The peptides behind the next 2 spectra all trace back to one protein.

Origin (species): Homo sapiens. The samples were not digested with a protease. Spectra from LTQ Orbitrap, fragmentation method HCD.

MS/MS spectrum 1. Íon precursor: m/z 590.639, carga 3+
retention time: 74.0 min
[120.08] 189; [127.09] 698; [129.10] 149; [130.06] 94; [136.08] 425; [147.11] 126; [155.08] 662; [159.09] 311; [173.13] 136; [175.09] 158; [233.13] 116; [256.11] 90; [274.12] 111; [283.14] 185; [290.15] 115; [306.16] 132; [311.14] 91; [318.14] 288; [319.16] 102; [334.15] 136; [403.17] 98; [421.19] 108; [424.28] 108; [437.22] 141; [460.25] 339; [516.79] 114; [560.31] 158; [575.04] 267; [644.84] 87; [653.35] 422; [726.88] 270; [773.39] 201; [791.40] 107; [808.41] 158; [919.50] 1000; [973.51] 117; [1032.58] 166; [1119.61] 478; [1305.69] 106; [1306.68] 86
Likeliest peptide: GPYFWSLPSRFLGDK (almost certain, 99%)
Peak assignments: y8 919.50, a2 127.09, b2 155.08, y10 1119.61, imm Y 136.08, y11^2 653.35, y8^2 460.25, imm W 159.09, b3 318.14, y12^2 726.88, imm F 120.08, internal YF-CO 283.14, y9 1032.58, y13^2 808.41, y10^2 560.31, y1-H2O 129.10, internal FW 334.15, internal FW-CO 306.16, y1 147.11, a3 290.15, y9^2 516.79, internal WS 274.12, internal FWS 421.19, y11 1305.69, y3 319.16, internal FWS-H2O 403.17, internal YF 311.14, internal WS-H2O 256.11, y11-NH3^2 644.84

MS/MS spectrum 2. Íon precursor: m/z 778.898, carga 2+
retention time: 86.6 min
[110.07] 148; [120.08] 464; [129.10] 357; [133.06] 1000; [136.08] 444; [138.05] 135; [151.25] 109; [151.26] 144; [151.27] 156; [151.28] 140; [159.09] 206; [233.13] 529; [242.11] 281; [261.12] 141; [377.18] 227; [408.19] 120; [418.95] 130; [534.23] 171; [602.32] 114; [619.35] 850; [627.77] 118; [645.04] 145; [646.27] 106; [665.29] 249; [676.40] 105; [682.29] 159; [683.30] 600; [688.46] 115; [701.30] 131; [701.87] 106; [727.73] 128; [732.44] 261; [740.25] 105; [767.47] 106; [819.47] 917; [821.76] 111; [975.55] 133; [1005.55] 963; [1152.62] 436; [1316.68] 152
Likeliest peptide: SGPYFWSLPSRFL (almost certain, 99%)
Peak assignments: y8 1005.55, y7 819.47, y5 619.35, internal PY-CO 233.13, imm F 120.08, imm Y 136.08, y9 1152.62, b3 242.11, y6 732.44, imm W 159.09, b5-H2O 534.23, internal PY 261.12, internal PYF 408.19, y5-NH3 602.32

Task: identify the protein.
Basement membrane-specific heparan sulfate proteoglycan core protein (HSPG2, P98160).